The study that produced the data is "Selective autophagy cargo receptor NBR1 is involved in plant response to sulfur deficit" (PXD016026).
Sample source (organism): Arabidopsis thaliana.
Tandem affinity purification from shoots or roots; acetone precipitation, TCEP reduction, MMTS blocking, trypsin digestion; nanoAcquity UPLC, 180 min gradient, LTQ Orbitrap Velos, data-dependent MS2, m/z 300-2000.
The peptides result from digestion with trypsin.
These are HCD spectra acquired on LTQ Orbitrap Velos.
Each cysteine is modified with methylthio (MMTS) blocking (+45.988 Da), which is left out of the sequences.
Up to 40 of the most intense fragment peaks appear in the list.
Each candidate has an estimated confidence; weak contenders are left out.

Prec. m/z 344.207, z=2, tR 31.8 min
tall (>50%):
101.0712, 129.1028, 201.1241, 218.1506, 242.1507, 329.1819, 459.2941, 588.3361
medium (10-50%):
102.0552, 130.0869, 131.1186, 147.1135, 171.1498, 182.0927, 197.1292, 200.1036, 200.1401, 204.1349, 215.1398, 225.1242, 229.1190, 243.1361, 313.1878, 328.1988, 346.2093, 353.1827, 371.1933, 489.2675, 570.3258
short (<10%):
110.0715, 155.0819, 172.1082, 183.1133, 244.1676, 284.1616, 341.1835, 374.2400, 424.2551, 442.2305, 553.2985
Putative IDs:
1. (+26)-IGSSVAK | fair, 80%
2. PVSSVAK | speculative, 10%
More than one sequence is compatible with the scan.
Neutral mass: 686.399 Da
Explained peaks (top candidate): 147.1135 = y1 | 218.1506 = y2 | 197.1292 = b2 | 284.1616 = b3 | 371.1933 = b4 | 129.1028 = y1-H2O | 130.0869 = y1-NH3 | 200.1401 = y2-H2O | 201.1241 = y2-NH3 | 353.1827 = b4-H2O